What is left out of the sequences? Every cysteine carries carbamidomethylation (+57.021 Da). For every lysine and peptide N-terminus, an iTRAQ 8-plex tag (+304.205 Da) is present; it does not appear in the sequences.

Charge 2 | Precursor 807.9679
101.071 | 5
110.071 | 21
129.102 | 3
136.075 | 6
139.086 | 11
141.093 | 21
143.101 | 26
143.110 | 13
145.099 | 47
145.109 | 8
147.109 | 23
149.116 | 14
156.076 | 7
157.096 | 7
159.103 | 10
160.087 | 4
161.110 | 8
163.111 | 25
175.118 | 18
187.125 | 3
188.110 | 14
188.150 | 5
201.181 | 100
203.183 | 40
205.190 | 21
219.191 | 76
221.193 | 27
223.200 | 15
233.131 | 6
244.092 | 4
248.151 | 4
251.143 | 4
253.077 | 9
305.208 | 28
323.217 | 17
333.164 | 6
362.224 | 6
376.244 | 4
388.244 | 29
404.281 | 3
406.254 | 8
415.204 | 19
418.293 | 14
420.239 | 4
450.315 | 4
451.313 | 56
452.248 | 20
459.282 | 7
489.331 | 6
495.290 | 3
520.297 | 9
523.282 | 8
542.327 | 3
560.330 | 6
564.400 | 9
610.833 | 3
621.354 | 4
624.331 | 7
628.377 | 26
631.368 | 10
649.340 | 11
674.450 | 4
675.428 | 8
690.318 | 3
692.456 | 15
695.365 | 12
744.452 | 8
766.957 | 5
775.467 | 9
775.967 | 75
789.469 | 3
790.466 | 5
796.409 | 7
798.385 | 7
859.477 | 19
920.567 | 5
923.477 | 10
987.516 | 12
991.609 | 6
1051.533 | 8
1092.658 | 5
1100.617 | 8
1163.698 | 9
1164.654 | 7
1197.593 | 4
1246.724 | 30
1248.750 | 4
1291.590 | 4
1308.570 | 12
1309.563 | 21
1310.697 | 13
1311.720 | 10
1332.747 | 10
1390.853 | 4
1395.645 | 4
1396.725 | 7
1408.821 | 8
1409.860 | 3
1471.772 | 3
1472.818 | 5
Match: M[Oxidation]ATALDQLK - 0.90
PTMs: oxidation on M1
Chemical formula: C56[13C]14H123N17[15N]2O21S
Monoisotopic mass: 1613.9272 Da
Error: -3.7 ppm
Bond coverage: 7 of 8
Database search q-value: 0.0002
From protein: Transaldolase (C7M84_011274, A0A3R7M947)
Species: Penaeus vannamei
Precursor neutral mass: 1613.921 Da
Order not shown by the fragments: L5-D6
Identified fragments:
- y1 +K, 451.313
- y2 +L, 564.400
- y3 +Q, 692.456
- y5 +LD, 920.567
- y6 +A, 991.609
- y7 +T, 1092.658
- y8 +A, 1163.698
- b1 +M[Oxidation], 452.248
- b2 +A, 523.282
- b3 +T, 624.331
- b4 +A, 695.365
- b6 +LD, 923.477
- b7 +Q, 1051.533
- y3-18, 674.450
- y3-17, 675.428
- y4-18, 789.469
- y4-17, 790.466
- b2-64, 459.282
- b3-64, 560.330
- b4-64, 631.368
- b5-64, 744.452
- b6-64, 859.477
- b8-64, 1100.617
- a2, 495.290
- prec-64^2+, 775.967
- imm Q, 101.071

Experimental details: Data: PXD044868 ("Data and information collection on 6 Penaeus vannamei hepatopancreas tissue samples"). Sample from Penaeus vannamei. Recorded for this sample: material: hepatopancreas; treatment: white spot syndrome virus infection; time: 12 h post infection. Proteins were proteolysed with trypsin. Tandem mass spectra were obtained on Q Exactive HF.